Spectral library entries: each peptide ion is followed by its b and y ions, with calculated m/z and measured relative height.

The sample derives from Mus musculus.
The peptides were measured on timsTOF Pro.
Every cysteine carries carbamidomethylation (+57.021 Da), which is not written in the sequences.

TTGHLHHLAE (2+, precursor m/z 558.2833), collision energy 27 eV
397.18 [39] [b4]
606.30 [100] [y5]
647.33 [67] [b6]
719.38 [38] [y6]
784.38 [52] [b7]
897.47 [35] [b8]
913.46 [38] [y8]

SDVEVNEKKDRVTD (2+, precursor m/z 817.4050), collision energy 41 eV
431.18 [40] [b4]
490.26 [55] [y4]
530.25 [26] [b5]
605.29 [41] [y5]
733.38 [11] [y6]
773.33 [100] [b7]
861.48 [43] [y7]
990.52 [11] [y8]
1104.56 [83] [y9]

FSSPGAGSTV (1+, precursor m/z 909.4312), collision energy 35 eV
434.22 [13] [y5]
491.25 [16] [y6]
588.30 [100] [y7]
604.27 [34] [b7]
675.33 [14] [y8]
691.30 [18] [b8]
762.36 [16] [y9]

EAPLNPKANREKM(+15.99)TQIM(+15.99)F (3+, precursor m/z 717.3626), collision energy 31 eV
313.12 [67] [y2]
426.21 [79] [y3]
802.35 [61] [y6]
813.41 [13] [y13^2]
862.94 [39] [b15^2]
870.43 [92] [y14^2]
919.48 [64] [b16^2]
975.50 [53] [y16^2]
993.00 [100] [b17^2]

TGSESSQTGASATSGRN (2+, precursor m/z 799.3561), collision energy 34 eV
375.15 [47] [b4]
433.22 [100] [y4]
462.18 [90] [b5]
534.26 [50] [y5]
605.30 [84] [y6]
677.27 [39] [b7]
692.33 [35] [y7]
763.37 [51] [y8]
778.32 [53] [b8]
820.39 [66] [y9]
835.34 [49] [b9]
906.38 [32] [b10]
921.44 [61] [y10]
993.41 [21] [b11]
1049.50 [44] [y11]
1064.45 [42] [b12]

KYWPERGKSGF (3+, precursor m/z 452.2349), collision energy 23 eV
390.70 [45] [y7^2]
439.23 [63] [y8^2]
478.24 [34] [b3]
523.28 [45] [b8^2]
532.27 [96] [y9^2]
595.31 [35] [b10^2]
613.80 [100] [y10^2]
651.36 [23] [y6]
780.40 [31] [y7]
877.45 [45] [y8]
917.46 [27] [b7]

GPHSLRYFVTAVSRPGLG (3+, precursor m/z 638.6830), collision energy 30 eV
406.21 [41] [b7^2]
499.30 [89] [y5]
529.28 [69] [b9^2]
579.81 [69] [b10^2]
586.33 [63] [y6]
615.32 [45] [b11^2]
685.40 [9] [y7]
756.44 [65] [y8]
768.44 [62] [y14^2]
786.43 [67] [b14^2]
811.95 [76] [y15^2]
857.48 [61] [y9]
880.48 [100] [y16^2]
958.49 [70] [b8]
1057.56 [23] [b9]

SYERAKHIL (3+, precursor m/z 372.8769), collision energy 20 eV
382.24 [34] [y3]
433.76 [85] [y7^2]
436.72 [93] [b7^2]
493.26 [30] [b8^2]
515.30 [100] [y8^2]
536.25 [73] [b4]
735.38 [60] [b6]
872.44 [18] [b7]

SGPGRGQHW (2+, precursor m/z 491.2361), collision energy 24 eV
342.16 [71] [y2]
455.24 [47] [b5]
470.21 [100] [y3]
512.26 [32] [b6]
640.32 [97] [b7]
740.36 [16] [y6]
777.38 [18] [b8]
837.41 [54] [y7]
894.43 [35] [y8]

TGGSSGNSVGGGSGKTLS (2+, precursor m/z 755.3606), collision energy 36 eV
447.18 [100] [b6]
561.23 [77] [b7]
649.35 [88] [y7]
706.37 [27] [y8]
747.33 [82] [b9]
763.39 [67] [y9]
804.35 [36] [b10]
949.49 [59] [y11]